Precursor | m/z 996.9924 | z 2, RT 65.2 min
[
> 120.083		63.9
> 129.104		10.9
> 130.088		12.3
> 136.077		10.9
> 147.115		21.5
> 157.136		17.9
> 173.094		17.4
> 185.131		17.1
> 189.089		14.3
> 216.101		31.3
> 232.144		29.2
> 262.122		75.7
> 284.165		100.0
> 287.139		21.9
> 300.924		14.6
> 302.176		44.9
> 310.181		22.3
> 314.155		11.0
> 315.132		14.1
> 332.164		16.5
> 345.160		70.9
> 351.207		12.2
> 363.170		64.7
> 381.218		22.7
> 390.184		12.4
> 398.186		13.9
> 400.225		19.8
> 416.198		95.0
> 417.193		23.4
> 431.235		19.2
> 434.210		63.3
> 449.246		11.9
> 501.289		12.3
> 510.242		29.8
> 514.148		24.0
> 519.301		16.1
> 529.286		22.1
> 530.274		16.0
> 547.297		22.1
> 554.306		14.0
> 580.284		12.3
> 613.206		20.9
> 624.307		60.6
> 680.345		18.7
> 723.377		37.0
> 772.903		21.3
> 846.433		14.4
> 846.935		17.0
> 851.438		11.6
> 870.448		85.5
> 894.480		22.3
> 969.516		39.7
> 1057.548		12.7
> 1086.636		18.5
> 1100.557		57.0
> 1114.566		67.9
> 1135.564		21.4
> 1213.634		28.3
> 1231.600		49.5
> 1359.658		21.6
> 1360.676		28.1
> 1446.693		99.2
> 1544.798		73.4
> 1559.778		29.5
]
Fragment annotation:
| m/z | ion |
|---|---|
| 120.083 | imm(F) |
| 129.104 | y(1)-H2O |
| 130.088 | y(1)-NH3 |
| 136.077 | imm(Y) |
| 147.115 | y(1) |
| 157.136 | internal-AI-CO |
| 173.094 | internal-TA |
| 185.131 | internal-AI |
| 216.101 | internal-NT |
| 262.122 | b(2) |
| 287.139 | internal-NTA |
| 310.181 | y(2) |
| 315.132 | internal-NEA |
| 345.160 | b(3)-H2O |
| 363.170 | b(3) |
| 381.218 | y(3) |
| 400.225 | internal-NTAI |
| 416.198 | b(4)-H2O |
| 434.210 | b(4) |
| 519.301 | a(5) |
| 529.286 | b(5)-H2O |
| 547.297 | b(5) |
| 624.307 | y(5) |
| 723.377 | y(6) |
| 870.448 | y(7) |
| 969.516 | y(8) |
| 1100.557 | y(9) |
| 1231.600 | y(10) |
| 1359.658 | y(11) |
| 1446.693 | y(12) |
| 1559.778 | y(13) |
Ranking: {"FNTAISQMMVFVNEAYK": "99%"}
Formula: C90H137N21O26S2
Calculated mass: 1991.9485 Da
Matched intensity: 60%
Neutral mass: 1991.970 Da
Order taken from the database: F1-N2, N13-E14
Likely interfering peptide: STIFPSFVGYTIAVYDGR, 2+, precursor 997.02. Ions: b(2) 189.089, y(2) 232.144, b(3) 302.176, b(4) 449.246, y(6) 680.345, y(8) 894.480, y(9) 1057.548, y(10) 1114.566, y(11) 1213.634, y(14) 1544.798

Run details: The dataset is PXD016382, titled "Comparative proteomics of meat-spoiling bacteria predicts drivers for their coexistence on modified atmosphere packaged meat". Conditions of this sample: material: bacterial cells; medium: meat simulation medium; time: exponential growth phase. Protein digestion was performed with trypsin. Instrument: Q Exactive HF-X; fragmentation: HCD.